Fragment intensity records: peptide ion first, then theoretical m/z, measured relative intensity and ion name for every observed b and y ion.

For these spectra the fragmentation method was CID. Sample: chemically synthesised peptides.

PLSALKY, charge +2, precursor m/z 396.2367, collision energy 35
182.0812 25 y1
211.1441 30 b2
298.1761 6 b3
305.6998 6 b6++
310.1761 6 y2
369.2133 8 b4
423.2602 4 y3
482.2973 20 b5
494.2973 7 y4
581.3293 100 y5
610.3923 23 b6
694.4134 13 y6

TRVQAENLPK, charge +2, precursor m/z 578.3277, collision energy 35
244.1656 34 y2
258.1561 2 b2
357.2496 4 y3
400.2065 2 b7++
456.7485 4 b8++
471.2926 13 y4
485.2831 4 b4
505.2749 2 b9++
527.8038 2 y9++
556.3202 16 b5
600.3351 2 y5
671.3723 4 y6
685.3628 19 b6
799.4057 18 b7
898.4993 5 y8
912.4897 100 b8

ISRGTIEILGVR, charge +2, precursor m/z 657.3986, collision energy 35
201.1234 2 b2
274.1874 3 y2
314.6925 9 b6++
331.2088 11 y3
343.7134 1 y6++
357.2245 16 b3
414.2459 8 b4
435.7558 8 b8++
444.2929 15 y4
450.7793 2 y8++
479.2900 2 y9++
492.2979 8 b9++
515.2936 4 b5
520.8086 4 b10++
557.3770 94 y5
570.3428 9 b11++
600.8566 21 y11++
628.3777 17 b6
686.4196 28 y6
757.4203 72 b7
799.5036 21 y7
870.5043 31 b8
900.5513 14 y8
957.5728 100 y9
983.5884 39 b9
1040.6099 32 b10
1139.6783 44 b11
1200.7059 1 y11

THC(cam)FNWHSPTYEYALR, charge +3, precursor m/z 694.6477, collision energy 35
239.1139 16 b2
359.2401 4 y3
399.1445 10 b3
407.7083 2 y6++
492.2007 12 b7++
506.7585 10 y8++
522.3035 8 y4
535.7167 41 b8++
546.2130 6 b4
550.2745 4 y9++
584.2431 2 b9++
618.8040 6 y10++
634.7669 4 b10++
651.3461 10 y5
660.2559 4 b5
711.8437 4 y11++
716.2986 4 b11++
768.8651 6 y12++
780.8199 6 b12++
814.4094 6 y6
842.3994 22 y13++
846.3351 8 b6
862.3516 2 b13++
897.8701 4 b14++
915.4570 6 y7
922.4147 100 y14++
954.4121 2 b15++
983.3941 4 b7
1012.5098 47 y8
1070.4261 6 b8
1099.5419 24 y9
1236.6007 2 y10

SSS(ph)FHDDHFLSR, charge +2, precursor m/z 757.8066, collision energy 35
262.1510 6 y2
375.2350 7 y3
387.6983 2 y6++
428.6291 3 b7++
445.2118 2 y7++
489.1381 1 b4
497.1585 9 b8++
513.7412 31 y8++
522.3035 15 y4
570.6927 22 b9++
587.2755 49 y9++
626.1970 9 b5
627.2348 4 b10++
659.3624 100 y5
670.7508 11 b11++
670.7746 2 y10++
714.2906 7 y11++
741.2239 18 b6
774.3893 25 y6
856.2509 13 b7
889.4163 19 y7
993.3098 4 b8
1026.4752 13 y8
1140.3782 4 b9
1173.5436 2 y9
1253.4623 5 b10

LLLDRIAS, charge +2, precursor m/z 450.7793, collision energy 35
177.0870 4 y2
227.1754 41 b2
337.6952 5 y6++
340.2595 6 b3
394.2372 14 y7++
398.2580 43 b7++
446.2722 1 y4
561.2991 15 y5
611.3875 2 b5
674.3832 100 y6
724.4716 12 b6
787.4672 5 y7
795.5087 11 b7

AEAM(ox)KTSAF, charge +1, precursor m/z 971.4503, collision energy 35
419.1595 15 b4
547.2545 18 b5
553.2980 16 y5
648.3021 34 b6
700.3334 12 y6
735.3342 27 b7
771.3705 30 y7
806.3713 100 b8

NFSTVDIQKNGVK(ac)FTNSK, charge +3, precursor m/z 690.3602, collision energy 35
234.1448 8 y2
262.1186 9 b2
348.1878 1 y3
349.1506 2 b3
383.7083 3 y6++
433.2425 3 y7++
449.2354 5 y4
450.1983 2 b4
461.7533 2 y8++
517.2693 2 b9++
518.7747 2 y9++
549.2667 2 b5
574.2908 3 b10++
582.8222 4 y10++
596.3038 11 y5
602.8015 5 b11++
646.8515 14 y11++
652.3357 22 b12++
664.2937 7 b6
703.3936 3 y12++
737.3884 6 b13++
760.9070 14 y13++
766.4094 21 y6
777.3777 2 b7
810.4412 8 y14++
861.4465 21 b15++
865.4778 2 y7
904.4811 100 y16++
918.4680 4 b16++
922.4993 4 y8
961.9839 4 b17++
978.0153 3 y17++
1033.5312 1 b9
1036.5422 3 y9
1147.5742 1 b10
1204.5957 2 b11

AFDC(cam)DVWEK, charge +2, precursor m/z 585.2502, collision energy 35
219.1128 15 b2
276.1554 7 y2
334.1397 10 b3
462.2347 28 y3
476.1975 15 y7++
494.1704 3 b4
549.7317 19 y8++
561.3031 8 y4
609.1973 4 b5
676.3301 11 y5
708.2657 15 b6
836.3607 23 y6
894.3451 10 b7
951.3876 100 y7
1023.3876 11 b8

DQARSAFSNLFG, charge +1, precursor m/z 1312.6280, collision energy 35
471.2310 2 b4
558.2631 1 b5
776.3686 2 b7
863.4006 2 b8
977.4435 3 b9
998.5054 2 y9
1069.5425 5 y10
1197.6011 100 y11
1237.5961 9 b11

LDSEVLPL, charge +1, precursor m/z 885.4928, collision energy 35
316.1503 4 b3
342.2387 8 y3
441.3072 5 y4
445.1929 2 b4
544.2613 21 b5
657.3454 100 b6
754.3981 2 b7